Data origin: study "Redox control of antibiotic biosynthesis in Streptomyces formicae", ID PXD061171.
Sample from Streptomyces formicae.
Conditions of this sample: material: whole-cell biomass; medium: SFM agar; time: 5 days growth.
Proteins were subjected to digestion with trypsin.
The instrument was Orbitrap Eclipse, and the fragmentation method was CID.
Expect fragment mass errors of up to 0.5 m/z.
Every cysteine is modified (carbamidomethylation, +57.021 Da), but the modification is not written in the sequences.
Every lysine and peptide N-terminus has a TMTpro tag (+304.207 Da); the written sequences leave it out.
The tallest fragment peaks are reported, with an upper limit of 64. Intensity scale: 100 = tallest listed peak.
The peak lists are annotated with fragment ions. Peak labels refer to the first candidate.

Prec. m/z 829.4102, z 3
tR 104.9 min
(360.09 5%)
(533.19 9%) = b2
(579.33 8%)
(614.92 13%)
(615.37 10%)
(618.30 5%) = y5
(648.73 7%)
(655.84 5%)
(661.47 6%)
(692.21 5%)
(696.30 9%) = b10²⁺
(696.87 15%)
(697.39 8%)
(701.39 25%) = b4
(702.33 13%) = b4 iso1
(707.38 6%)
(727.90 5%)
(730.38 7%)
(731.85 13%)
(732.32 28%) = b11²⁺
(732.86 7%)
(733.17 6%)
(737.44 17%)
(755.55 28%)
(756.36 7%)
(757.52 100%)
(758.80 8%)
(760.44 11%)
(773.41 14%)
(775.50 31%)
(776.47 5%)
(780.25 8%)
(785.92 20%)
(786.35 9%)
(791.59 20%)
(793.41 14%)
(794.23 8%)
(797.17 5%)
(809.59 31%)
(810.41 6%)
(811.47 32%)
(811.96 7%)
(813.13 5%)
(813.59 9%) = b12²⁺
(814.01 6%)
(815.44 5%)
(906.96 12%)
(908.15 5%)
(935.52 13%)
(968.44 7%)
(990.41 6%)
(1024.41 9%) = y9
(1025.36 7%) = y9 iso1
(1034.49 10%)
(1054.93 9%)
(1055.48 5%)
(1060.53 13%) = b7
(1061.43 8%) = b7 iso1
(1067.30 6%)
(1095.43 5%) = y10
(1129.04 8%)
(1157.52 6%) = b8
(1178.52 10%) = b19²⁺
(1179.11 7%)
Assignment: EVPAPFDPAYAYDAGSWNVL (confidence 90%)
Modifications: only the fixed ones; Precursor error: -1.6 ppm; Intensity explained: 20%; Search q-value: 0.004; Neutral mass: 2485.209 Da